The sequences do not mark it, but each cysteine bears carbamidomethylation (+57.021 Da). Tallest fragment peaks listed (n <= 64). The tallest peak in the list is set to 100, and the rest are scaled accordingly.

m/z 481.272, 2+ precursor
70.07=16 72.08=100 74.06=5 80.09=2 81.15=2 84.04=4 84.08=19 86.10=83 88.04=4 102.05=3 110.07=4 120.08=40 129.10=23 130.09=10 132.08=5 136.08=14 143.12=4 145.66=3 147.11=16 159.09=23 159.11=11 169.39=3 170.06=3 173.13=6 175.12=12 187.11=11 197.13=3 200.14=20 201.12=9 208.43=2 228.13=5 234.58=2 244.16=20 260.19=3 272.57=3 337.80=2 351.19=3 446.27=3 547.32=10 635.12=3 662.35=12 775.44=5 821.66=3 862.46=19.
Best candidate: VSLDTWLK
Est. probability: 0.99
Mods: none
Calculated monoisotopic mass: 960.5280 Da
Backbone bonds with an ion: 7 of 7
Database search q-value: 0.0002
Protein match: TBC1D23 (MEDL_9533, A0A8S3QCV9)
Fragment annotation: 72.08: immonium V, 74.06: immonium T, 84.08: immonium K-NH3, 86.10: immonium L/I, 88.04: immonium D, 129.10: y1-H2O, 130.09: y1-NH3, 147.11: y1, 159.09: immonium W, 159.11: a2, 173.13: int(SL-CO), 187.11: b2, 201.12: int(SL), 260.19: y2, 446.27: y3, 547.32: y4, 662.35: y5, 862.46: y7

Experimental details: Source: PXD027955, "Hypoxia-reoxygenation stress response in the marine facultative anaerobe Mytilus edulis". The sample material stems from Mytilus edulis. Digestive gland mitochondria; Pro-Q Diamond phosphoprotein enrichment; short SDS-PAGE, in-gel reduction, alkylation, trypsin digestion, StageTip cleanup; nano-LC reversed phase ESI-MS/MS on Q Exactive Plus, label-free. Recorded for this sample: material: digestive gland mitochondria; extract: phosphoprotein enrichment; treatment: normoxic control. Peptides were generated by digestion with trypsin.